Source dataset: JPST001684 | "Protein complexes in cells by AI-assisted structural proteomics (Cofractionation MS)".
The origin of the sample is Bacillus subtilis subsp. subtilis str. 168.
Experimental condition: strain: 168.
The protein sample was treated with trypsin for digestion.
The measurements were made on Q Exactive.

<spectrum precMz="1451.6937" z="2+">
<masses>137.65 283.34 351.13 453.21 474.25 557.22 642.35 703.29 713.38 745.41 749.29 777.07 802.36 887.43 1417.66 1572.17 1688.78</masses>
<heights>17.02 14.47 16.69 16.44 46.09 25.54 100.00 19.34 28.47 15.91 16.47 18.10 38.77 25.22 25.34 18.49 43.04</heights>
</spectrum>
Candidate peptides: {"DSGDTVQVGEIIGTISEGAGESSAPAPTEK": "90%"}
PTMs: none | Monoisotopic mass: 2901.3727 Da | Intensity explained: 72% | Cleavages seen: 8 of 29 | Order taken from the database: D1-Q7, G9-I12, G13-I15, S16-E21, P25-A26, P27-K30
Ion assignments: 474.25 -> y4 | 642.35 -> y6 | 713.38 -> y7 | 887.43 -> y9 | 1417.66 -> y15 | 1688.78 -> y18 | 703.29 -> b7 | 802.36 -> b8 | 557.22 -> b6-H2O